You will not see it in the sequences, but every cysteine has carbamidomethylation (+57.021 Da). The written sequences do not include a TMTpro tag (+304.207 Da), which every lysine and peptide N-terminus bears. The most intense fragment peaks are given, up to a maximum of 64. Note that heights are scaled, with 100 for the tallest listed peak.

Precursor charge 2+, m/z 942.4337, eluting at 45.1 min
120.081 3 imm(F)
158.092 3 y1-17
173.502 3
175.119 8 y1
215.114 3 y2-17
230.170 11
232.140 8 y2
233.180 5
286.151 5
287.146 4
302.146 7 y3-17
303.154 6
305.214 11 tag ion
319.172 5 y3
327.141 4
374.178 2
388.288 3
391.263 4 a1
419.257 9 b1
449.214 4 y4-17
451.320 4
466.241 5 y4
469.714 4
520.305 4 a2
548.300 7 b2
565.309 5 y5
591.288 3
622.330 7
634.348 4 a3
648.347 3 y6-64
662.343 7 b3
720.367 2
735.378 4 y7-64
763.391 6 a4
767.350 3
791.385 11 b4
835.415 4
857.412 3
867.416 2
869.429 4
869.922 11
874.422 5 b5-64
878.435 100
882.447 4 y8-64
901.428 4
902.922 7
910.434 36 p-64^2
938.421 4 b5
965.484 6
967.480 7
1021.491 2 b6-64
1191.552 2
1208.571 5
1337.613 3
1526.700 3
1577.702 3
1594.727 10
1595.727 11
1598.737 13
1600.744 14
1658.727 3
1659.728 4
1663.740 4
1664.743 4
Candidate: NENEM(ox)FSM(ox)VFSGR
Conf.: 0.99
Runners-up: -
PTMs: oxidation on M5 and oxidation on M8
Chemical formula: C73[13C]7H123N19[15N]2O27S2
Monoisotopic mass: 1882.8514 Da
Mass error: +0.8 ppm
Taxon: Rattus norvegicus
Observed mass: 1882.853 Da
Residues whose order the peaks leave open: F6-M8

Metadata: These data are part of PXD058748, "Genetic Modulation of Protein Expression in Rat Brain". The sample originates from Rattus norvegicus. The sample: material: whole brain. Proteins were subjected to digestion with trypsin. Mass spectrometer: Orbitrap Fusion. Fragmentation method: HCD.